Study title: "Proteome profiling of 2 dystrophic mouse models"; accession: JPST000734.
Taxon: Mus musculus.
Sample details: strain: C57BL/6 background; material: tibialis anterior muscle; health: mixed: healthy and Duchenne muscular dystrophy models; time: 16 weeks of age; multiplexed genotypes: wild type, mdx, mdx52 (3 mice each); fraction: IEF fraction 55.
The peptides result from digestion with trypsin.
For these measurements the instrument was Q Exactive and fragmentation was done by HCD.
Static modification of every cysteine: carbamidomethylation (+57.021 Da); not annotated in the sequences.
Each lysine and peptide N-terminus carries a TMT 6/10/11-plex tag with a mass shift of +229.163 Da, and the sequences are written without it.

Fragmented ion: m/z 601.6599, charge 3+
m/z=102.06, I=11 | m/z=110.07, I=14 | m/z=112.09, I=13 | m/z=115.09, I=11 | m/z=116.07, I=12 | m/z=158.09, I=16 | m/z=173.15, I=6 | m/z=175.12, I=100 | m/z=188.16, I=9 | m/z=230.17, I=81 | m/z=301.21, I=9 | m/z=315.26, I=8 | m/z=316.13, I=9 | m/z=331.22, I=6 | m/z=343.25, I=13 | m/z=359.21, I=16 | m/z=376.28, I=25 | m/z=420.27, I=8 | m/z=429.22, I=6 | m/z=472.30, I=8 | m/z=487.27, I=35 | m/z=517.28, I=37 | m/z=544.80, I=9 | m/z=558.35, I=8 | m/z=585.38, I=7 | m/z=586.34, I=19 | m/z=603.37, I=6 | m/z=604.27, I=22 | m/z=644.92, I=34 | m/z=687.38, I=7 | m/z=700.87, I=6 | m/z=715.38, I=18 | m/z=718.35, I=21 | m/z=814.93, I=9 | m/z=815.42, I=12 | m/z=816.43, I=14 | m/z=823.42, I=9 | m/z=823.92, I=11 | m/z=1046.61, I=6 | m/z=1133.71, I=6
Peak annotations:
m/z 102.06: imm E
m/z 112.09: imm R-NH3
m/z 158.09: y1-NH3
m/z 175.12: y1
m/z 230.17: tag ion
m/z 316.13: internal-PW[Dioxidation]
m/z 331.22: a1
m/z 359.21: b1
m/z 429.22: y6-NH3(2+)
m/z 487.27: b2
m/z 544.80: y8(2+)
m/z 558.35: a3
m/z 586.34: b3
m/z 604.27: y4-NH3
m/z 687.38: a4
m/z 700.87: b9(2+)
m/z 715.38: b4
m/z 718.35: y5
m/z 814.93: b11(2+)
m/z 815.42: b11(2+) iso1
m/z 816.43: b5
Plausible peptides:
* EQVETLRPW[Dioxidation]IDR (confidence 90%)
Calculated mass: 1801.9526 Da | Mass error: +2.9 ppm | Bond coverage: 8 of 11 | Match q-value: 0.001 | Source protein: Dystonin (Dst, Q91ZU6) | Residues: 4893-4904 | Organism: Mus musculus | Observed mass: 1801.958 Da | Order taken from the database: L6-R7, P8-W9, I10-D11